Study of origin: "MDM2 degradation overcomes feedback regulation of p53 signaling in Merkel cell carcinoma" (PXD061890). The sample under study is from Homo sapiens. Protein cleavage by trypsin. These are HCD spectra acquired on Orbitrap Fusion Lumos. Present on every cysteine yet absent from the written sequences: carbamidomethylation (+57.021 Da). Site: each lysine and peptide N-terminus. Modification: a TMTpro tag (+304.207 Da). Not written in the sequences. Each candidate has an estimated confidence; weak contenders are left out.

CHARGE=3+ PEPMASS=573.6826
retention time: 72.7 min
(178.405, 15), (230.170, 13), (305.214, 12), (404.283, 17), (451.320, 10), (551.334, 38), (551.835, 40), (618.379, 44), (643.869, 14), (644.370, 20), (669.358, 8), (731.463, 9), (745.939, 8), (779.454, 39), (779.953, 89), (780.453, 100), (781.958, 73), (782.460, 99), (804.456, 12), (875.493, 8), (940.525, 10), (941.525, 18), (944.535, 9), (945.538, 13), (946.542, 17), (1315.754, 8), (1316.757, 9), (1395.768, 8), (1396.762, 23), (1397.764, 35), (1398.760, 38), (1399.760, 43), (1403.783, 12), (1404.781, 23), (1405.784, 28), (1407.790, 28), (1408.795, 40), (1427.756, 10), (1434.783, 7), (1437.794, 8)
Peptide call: no reliable match